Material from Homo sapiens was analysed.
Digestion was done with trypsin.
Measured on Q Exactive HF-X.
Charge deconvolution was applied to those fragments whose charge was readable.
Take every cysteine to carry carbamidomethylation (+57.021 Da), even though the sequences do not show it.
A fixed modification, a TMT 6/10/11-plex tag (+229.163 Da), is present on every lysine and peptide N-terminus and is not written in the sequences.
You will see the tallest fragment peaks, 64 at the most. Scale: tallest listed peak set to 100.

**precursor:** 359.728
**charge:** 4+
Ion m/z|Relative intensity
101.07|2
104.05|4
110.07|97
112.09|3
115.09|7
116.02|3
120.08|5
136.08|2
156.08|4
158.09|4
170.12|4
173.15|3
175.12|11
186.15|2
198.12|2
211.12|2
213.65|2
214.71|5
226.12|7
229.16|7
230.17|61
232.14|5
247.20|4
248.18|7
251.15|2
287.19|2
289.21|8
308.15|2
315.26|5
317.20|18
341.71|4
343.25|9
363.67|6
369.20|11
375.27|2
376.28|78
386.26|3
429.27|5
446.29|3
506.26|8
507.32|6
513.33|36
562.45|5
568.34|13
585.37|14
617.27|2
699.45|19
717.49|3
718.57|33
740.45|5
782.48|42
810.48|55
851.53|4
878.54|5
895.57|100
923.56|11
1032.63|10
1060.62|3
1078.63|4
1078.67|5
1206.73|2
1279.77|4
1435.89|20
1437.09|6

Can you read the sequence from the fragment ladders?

The precursor m/z of 359.728 at charge 4+ translates to a neutral mass of 1434.883 Da.

Beginning at water plus a proton (19.018), read the y ions from the C-terminus:
y1 376.28: +357.26 = K(+229.16)
y2 513.33: +137.05 = H
y? 851.53: +338.20 = a gap (residues unknown)
y? 1078.67: +227.14 = possibly A + R, or L/I + N, or Q + V (order not shown)
From the last y ion to the intact peptide (MH+): 357.22 = Q with the terminal +229.16

Take a proton (1.007) as the start and read the b series from the N-terminus:
b2 429.27: +428.26 = possibly A + Q, after taking off the terminal +229.16 (order not shown)
b3 585.37: +156.10 = R
b5 810.48: +225.11 = possibly P + Q (order not shown)
b6 923.56: +113.08 = L/I
b7 1060.62: +137.06 = H
MH+ minus water minus the last b ion: 357.26 = K(+229.16)

From b 429.27, y 1078.67 and the neutral mass: 71.04 = A

Result: QAR(225.11 Da)LHK, incomplete where a mass is shown. Read L as L or I.

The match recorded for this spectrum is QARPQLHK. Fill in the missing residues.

Gap 225.11 -> PQ (225.111)
Its calculated mass is 1434.883 Da, and the precursor gives 1434.883.

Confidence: confident
Labelled peaks: immonium Q 101.07; immonium H 110.07; immonium R-NH3 112.09; cleaved tag 230.17; b4++ 341.71; y1 376.28; b2 429.27; y2 513.33; b3-NH3 568.34; b3 585.37; a5 782.48; b5 810.48; y5 851.53; a6 895.57; b6 923.56; a7 1032.63; b7 1060.62; y7 1078.67; prec 1435.89